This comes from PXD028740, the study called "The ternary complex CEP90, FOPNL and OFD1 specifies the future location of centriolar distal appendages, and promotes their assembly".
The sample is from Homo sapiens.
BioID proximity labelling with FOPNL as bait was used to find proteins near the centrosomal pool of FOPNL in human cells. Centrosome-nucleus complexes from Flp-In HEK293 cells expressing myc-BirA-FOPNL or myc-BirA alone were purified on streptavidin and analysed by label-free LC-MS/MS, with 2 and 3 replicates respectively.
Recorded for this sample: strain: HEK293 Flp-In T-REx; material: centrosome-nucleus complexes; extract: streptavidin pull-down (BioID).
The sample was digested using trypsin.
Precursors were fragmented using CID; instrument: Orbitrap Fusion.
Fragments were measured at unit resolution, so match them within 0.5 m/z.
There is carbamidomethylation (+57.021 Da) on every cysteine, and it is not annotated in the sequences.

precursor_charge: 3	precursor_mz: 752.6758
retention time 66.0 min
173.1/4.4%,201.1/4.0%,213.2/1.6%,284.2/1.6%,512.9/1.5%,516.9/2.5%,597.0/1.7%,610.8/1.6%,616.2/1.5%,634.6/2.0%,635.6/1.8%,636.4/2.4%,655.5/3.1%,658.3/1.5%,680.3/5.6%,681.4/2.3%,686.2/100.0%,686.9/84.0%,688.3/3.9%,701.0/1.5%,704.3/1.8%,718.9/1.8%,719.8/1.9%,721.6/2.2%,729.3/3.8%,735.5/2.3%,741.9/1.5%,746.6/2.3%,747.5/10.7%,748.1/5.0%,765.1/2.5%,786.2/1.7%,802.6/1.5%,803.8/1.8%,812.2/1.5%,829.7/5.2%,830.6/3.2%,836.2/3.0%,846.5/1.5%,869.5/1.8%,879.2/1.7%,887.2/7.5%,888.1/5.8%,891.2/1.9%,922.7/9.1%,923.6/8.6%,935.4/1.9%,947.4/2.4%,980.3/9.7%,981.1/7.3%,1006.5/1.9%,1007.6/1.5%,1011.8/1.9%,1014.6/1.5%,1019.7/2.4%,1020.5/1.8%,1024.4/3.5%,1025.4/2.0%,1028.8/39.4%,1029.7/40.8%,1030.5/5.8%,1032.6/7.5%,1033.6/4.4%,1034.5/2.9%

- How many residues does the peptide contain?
  The peptide is 21 residues long.

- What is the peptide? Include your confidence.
  AEPDADEEETHPVDLSSLSSK (99%)

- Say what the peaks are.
  721.6: y7, 1032.6: y10, 516.9: y10(2+), 765.1: y14(2+), 829.7: y15(2+), 887.2: y16(2+), 922.7: y17(2+), 980.3: y18(2+), 1028.8: y19(2+), 686.2: y19(3+), 201.1: b2, 173.1: a2, 1033.6: y10 iso1